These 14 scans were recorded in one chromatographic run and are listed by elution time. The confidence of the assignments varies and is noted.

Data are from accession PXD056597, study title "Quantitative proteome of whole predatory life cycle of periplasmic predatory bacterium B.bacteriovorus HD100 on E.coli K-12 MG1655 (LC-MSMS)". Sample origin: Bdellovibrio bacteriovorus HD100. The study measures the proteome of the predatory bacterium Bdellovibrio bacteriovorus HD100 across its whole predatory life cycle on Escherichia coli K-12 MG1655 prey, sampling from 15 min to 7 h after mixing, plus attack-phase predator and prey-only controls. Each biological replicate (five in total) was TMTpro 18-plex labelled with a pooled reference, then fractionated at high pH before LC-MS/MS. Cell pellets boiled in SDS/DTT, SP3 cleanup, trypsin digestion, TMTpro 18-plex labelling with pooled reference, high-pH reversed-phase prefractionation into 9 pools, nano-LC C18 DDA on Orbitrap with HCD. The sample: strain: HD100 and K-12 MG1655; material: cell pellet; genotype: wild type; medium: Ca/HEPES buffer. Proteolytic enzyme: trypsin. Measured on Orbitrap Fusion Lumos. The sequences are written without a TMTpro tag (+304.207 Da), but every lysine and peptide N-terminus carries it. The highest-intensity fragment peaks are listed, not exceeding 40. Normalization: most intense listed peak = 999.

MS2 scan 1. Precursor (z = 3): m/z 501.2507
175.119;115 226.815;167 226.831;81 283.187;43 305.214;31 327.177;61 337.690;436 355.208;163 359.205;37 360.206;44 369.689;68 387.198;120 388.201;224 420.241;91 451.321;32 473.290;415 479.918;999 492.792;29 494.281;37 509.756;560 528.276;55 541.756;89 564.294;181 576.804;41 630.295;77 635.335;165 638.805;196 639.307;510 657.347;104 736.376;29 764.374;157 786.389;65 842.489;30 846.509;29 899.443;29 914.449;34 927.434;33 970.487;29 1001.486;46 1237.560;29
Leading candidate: DSGAEYRPM[Oxidation]R
P(correct): 99%
Other possibilities: none
Error: -0.9 ppm | Backbone bonds with an ion: 6 of 9 | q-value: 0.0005 | Precursor neutral mass: 1500.730 Da | Order not fixed by the main ion series: S2-G3, R7-M9
Explained peaks:
parent-CH4SO+++	479.918
y(9)-CH4SO++	509.756
y(5)-CH4SO++	337.690
b(3)	564.294
b(4)	635.335
y(3)-CH4SO	355.208
b(5)	764.374
y(1)	175.119
b(1)	420.241
y(9)++	541.756
y(5)++	369.689
b(6)	927.434
intact tag	305.214
a(5)	736.376
a(6)	899.443

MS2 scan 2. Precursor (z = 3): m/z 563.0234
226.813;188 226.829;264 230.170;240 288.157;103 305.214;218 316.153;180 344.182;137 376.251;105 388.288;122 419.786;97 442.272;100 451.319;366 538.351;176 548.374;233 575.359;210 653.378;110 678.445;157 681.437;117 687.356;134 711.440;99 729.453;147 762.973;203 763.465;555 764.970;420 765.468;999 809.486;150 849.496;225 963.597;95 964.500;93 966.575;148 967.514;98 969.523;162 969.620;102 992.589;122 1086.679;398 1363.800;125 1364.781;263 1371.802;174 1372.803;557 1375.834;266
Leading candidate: KTPVDSK
P(correct): 90%
Other possibilities: none
Error: -0.8 ppm | Backbone bonds with an ion: 4 of 6 | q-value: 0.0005 | Precursor neutral mass: 1686.048 Da | Order not fixed by the main ion series: K1-T2, P3-V4
Explained peaks:
y(1)	451.319
y(5)	849.496
intact tag	305.214
b(5)++	575.359
y(2)	538.351
y(3)	653.378
b(2)++	419.786

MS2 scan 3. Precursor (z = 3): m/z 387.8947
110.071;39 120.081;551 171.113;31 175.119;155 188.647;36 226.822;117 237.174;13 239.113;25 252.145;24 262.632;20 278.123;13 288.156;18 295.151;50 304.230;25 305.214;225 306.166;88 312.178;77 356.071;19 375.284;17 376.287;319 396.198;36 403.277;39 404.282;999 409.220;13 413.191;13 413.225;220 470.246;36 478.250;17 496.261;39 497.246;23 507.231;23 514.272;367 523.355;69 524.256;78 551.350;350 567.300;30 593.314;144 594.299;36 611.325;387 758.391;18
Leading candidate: VFPTTHR
P(correct): 99%
Other possibilities: none
Error: -0.4 ppm | Backbone bonds with an ion: 6 of 6 | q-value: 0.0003 | Precursor neutral mass: 1160.662 Da | Order not fixed by the main ion series: none
Explained peaks:
b(1)	404.282
F immonium	120.081
y(5)	611.325
y(4)	514.272
b(2)	551.350
a(1)	376.287
intact tag	305.214
y(3)	413.225
y(1)	175.119
y(5)-H2O	593.314
y(5)++	306.166
y(2)	312.178
a(2)	523.355
y(2)-NH3	295.151
H immonium	110.071
y(4)-H2O	496.261
y(3)-NH3	396.198
y(5)-NH3	594.299
int(TH)	239.113
y(4)-NH3	497.246
y(6)	758.391

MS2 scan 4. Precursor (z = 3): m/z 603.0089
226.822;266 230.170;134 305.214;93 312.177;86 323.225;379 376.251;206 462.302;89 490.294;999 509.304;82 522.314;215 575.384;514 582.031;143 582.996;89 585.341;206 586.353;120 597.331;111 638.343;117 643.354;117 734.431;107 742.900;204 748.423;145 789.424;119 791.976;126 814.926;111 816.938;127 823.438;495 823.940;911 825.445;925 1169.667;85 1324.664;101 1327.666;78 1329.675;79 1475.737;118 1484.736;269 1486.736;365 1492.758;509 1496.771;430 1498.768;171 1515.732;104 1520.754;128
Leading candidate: GFEAGKYRDR
P(correct): 90%
Other possibilities: none
Error: +0.8 ppm | Backbone bonds with an ion: 3 of 9 | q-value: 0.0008 | Precursor neutral mass: 1806.005 Da | Order not fixed by the main ion series: G1-F2, A4-D9
Explained peaks:
y(7)++	585.341
b(9)++	816.938
b(3)	638.343
parent-NH3+++	597.331
intact tag	305.214
y(7)	1169.667
b(2)	509.304

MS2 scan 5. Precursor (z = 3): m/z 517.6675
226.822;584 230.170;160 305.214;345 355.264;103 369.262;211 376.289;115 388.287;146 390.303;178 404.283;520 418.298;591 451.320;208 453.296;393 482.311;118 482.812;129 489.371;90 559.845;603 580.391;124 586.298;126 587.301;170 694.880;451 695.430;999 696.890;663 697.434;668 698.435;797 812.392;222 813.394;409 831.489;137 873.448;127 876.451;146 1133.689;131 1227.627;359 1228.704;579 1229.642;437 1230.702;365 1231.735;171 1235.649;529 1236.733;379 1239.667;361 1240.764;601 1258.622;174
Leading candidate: IVEGQIRK
P(correct): 90%
Other possibilities: none
Error: +0.4 ppm | Backbone bonds with an ion: 4 of 7 | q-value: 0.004 | Precursor neutral mass: 1549.981 Da | Order not fixed by the main ion series: V2-E3, G4-Q5, I6-R7
Explained peaks:
b(1)	418.298
y(5)++	453.296
intact tag	305.214
y(1)	451.320
a(1)	390.303
b(5)	831.489
y(7)	1133.689
a(2)	489.371

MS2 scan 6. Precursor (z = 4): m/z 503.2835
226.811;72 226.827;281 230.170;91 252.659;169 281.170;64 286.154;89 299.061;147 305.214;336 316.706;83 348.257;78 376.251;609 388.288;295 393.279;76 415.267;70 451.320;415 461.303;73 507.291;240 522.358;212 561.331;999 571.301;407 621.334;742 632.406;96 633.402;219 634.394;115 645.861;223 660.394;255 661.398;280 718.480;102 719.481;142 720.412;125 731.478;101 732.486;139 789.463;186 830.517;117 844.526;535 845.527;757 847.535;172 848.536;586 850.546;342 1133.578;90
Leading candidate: AMNVSEAKPMAPR
P(correct): 90%
Other possibilities: none
Error: +0.1 ppm | Backbone bonds with an ion: 5 of 12 | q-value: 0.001 | Precursor neutral mass: 2009.105 Da | Order not fixed by the main ion series: S5-K8, P9-R13
Explained peaks:
b(3)	621.334
b(1)	376.251
y(5)	571.301
intact tag	305.214
int(KPM)	661.398
b(2)	507.291
y(9)++	645.861
y(5)++	286.154
a(1)	348.257

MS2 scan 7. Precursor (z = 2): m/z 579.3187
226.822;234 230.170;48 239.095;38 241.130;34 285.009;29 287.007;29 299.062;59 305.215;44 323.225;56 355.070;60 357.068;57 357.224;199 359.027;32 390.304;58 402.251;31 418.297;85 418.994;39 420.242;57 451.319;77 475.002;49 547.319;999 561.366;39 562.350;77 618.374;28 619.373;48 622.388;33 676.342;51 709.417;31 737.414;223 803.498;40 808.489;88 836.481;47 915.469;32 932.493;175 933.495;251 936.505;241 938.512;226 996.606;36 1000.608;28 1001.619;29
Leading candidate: IGFDVM[Oxidation]R
P(correct): 90%
Other possibilities: none
Error: -0.6 ppm | Backbone bonds with an ion: 4 of 6 | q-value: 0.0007 | Precursor neutral mass: 1156.623 Da | Order not fixed by the main ion series: G2-F3, M6-R7
Explained peaks:
parent-CH4SO++	547.319
b(4)	737.414
y(3)-CH4SO	357.224
a(5)	808.489
b(1)	418.297
a(1)	390.304
y(6)-CH4SO	676.342
b(5)	836.481
intact tag	305.215
b(3)	622.388
a(4)	709.417

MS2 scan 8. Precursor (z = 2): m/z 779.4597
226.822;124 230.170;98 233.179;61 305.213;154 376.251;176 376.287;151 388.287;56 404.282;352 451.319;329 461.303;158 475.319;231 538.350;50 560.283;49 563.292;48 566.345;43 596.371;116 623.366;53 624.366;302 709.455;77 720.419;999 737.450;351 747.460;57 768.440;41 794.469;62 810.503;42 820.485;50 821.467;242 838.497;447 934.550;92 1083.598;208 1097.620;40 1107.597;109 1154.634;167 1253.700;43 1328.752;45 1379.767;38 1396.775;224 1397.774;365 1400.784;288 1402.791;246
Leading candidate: VGYLTPGDK
P(correct): 99%
Other possibilities: none
Error: -0.7 ppm | Backbone bonds with an ion: 8 of 8 | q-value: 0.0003 | Precursor neutral mass: 1556.905 Da | Order not fixed by the main ion series: none
Explained peaks:
y(4)	720.419
b(5)	838.497
b(1)	404.282
b(4)	737.450
y(1)	451.319
b(3)	624.366
y(5)	821.467
y(8)	1154.634
b(2)	461.303
intact tag	305.213
a(1)	376.287
a(3)	596.371
b(8)	1107.597
y(6)	934.550
a(4)	709.455
y(3)	623.366
b(5)-H2O	820.485
y(2)	566.345
a(5)	810.503
y(7)	1097.620

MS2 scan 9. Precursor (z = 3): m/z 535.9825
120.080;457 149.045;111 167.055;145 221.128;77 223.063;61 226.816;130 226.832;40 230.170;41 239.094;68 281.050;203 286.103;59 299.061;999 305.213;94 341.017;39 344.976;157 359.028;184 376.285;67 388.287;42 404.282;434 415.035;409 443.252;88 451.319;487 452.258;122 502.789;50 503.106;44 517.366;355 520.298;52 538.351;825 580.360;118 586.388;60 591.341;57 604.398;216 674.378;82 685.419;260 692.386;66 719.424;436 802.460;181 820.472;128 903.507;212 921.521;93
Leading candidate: VLSDTTFSK
P(correct): 99%
Other possibilities: none
Error: -0.9 ppm | Backbone bonds with an ion: 8 of 8 | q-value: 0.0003 | Precursor neutral mass: 1604.926 Da | Order not fixed by the main ion series: none
Explained peaks:
y(2)	538.351
y(1)	451.319
F immonium	120.080
b(4)	719.424
b(1)	404.282
b(2)	517.366
y(3)	685.419
b(3)	604.398
b(6)-H2O	903.507
b(5)-H2O	802.460
b(5)	820.472
intact tag	305.213
b(6)	921.521
a(1)	376.285
b(3)-H2O	586.388

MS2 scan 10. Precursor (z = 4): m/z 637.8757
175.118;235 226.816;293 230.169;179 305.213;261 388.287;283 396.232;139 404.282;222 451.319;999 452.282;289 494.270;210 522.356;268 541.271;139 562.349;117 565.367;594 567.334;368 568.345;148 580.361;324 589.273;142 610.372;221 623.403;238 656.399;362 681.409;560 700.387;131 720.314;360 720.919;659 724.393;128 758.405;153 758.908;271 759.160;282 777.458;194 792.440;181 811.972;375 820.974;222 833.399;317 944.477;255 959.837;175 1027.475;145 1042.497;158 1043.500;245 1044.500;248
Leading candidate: FLAQDKELSVQTEK
P(correct): 99%
Other possibilities: none
Error: +0.3 ppm | Backbone bonds with an ion: 9 of 13 | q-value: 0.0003 | Precursor neutral mass: 2547.474 Da | Order not fixed by the main ion series: A3-K6, V10-Q11
Explained peaks:
y(1)	451.319
b(7)++	720.919
b(2)	565.367
y(3)	681.409
b(9)-H2O++	811.972
b(6)++	656.399
y(2)	580.361
b(1)	452.282
intact tag	305.213
b(9)++	820.974
b(8)++	777.458
y(4)-NH3	792.440
y(4)-H2O++	396.232
y(2)-H2O	562.349
Likely interfering peptide: NFASYGHLMGEMPR (3+), giving y(1) 175.118, y(5) 589.273, y(6) 720.314, b(4) 724.393, y(7) 833.399, b(6) 944.477, y(9) 1027.475

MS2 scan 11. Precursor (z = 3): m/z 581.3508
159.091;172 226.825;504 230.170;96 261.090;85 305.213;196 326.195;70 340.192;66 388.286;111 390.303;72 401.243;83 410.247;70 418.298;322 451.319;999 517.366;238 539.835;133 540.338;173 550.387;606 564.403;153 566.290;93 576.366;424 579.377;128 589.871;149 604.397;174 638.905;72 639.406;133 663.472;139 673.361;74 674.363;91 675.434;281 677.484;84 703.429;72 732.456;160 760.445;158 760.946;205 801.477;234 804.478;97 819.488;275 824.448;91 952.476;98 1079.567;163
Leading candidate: TGLVGSMEIVK
P(correct): 99%
Other possibilities: none
Error: +0.0 ppm | Backbone bonds with an ion: 7 of 10 | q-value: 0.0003 | Precursor neutral mass: 1741.031 Da | Order not fixed by the main ion series: T1-L3, M7-E8
Explained peaks:
y(1)	451.319
y(2)	550.387
b(3)	576.366
b(4)	675.434
b(6)	819.488
b(6)-H2O	801.477
intact tag	305.213
b(8)	1079.567
b(5)	732.456
y(3)	663.472
int(ME)	261.090

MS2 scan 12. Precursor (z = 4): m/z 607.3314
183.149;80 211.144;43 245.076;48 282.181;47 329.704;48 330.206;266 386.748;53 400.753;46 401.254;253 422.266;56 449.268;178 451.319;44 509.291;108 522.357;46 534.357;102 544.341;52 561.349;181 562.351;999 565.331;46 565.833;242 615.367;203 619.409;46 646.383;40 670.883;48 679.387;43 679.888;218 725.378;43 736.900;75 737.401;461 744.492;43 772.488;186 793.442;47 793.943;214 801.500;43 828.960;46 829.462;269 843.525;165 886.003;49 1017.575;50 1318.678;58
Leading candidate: GDFTMIGGTHPIEFPAK
P(correct): 90%
Other possibilities: none
Error: +0.2 ppm | Backbone bonds with an ion: 4 of 16 | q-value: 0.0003 | Precursor neutral mass: 2425.296 Da | Order not fixed by the main ion series: G1-T4, M5-F14
Explained peaks:
a(2)	449.268
y(2)	522.357
y(3)	619.409
y(1)	451.319
b(4)	725.378

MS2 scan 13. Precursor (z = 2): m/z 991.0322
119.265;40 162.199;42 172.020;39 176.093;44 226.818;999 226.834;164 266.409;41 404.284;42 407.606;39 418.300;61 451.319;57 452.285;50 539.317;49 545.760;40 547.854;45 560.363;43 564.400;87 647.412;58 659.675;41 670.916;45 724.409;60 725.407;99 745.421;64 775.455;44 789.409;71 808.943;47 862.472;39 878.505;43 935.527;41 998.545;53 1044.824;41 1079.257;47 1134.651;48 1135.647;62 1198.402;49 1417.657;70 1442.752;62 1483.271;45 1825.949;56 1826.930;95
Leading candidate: FSPAEFSTMDLK
P(correct): 90%
Other possibilities: none
Error: -1.3 ppm | Backbone bonds with an ion: 5 of 11 | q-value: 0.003 | Precursor neutral mass: 1980.050 Da | Order not fixed by the main ion series: P3-F6, S7-D10
Explained peaks:
y(2)	564.400
b(10)	1417.657
y(10)	1442.752
y(1)	451.319
y(6)	998.545
b(1)	452.285
b(2)	539.317

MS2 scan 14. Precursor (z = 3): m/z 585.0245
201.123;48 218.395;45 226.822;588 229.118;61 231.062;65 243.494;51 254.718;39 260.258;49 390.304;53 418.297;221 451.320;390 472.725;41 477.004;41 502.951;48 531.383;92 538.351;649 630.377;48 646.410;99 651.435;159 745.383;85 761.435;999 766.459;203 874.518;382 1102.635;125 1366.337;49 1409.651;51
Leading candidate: IIDDILDLSK
P(correct): 80%
Other possibilities: LIDDILDISK, 15%
Precursor neutral mass: 1752.052 Da
Explained peaks, taking the likeliest candidate:
b(4)	761.435
y(2)	538.351
y(1)	451.320
b(5)	874.518
b(1)	418.297
y(4)	766.459
y(3)	651.435
b(7)	1102.635
b(3)	646.410
b(2)	531.383
int(DD)	231.062
int(ID)	229.118
a(1)	390.304
int(LS)	201.123